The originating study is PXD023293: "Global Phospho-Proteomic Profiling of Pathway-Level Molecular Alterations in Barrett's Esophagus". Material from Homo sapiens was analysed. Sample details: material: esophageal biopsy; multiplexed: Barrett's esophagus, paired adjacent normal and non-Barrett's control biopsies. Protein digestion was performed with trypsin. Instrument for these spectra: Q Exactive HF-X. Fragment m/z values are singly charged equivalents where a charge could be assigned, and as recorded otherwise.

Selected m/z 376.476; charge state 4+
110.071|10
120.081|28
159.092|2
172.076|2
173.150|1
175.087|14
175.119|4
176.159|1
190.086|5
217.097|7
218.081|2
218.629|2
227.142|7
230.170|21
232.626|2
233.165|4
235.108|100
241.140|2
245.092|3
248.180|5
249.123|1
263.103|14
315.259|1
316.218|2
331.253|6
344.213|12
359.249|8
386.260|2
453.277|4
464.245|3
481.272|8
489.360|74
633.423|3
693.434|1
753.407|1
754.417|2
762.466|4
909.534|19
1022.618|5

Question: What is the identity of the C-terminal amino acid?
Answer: Arginine, written R.

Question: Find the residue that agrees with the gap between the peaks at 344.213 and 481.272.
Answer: Spacing 137.059 -> histidine (H), residue mass 137.059.

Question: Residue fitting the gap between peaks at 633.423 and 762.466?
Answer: The separation is 129.043, consistent with glutamate (E) at residue mass 129.043.

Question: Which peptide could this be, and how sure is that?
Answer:
- (tmt)-NHLFETK(tmt)R 99%

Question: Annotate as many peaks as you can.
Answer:
110.071: H immonium
120.081: F immonium
175.119: y1
230.170: cleaved tag
232.626: b2-NH3++
241.140: b2++
316.218: a1
344.213: b1
453.277: a2
464.245: b2-NH3
481.272: b2
633.423: y3
762.466: y4
909.534: y5
1022.618: y6

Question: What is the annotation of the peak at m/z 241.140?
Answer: The peak at m/z 241.140 is b2++: the first 2 residues (NH), charge 2+.

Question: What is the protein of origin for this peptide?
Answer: Peptidyl-prolyl cis-trans isomerase FKBP3 (FKBP3, Q00688), residues 64 to 71.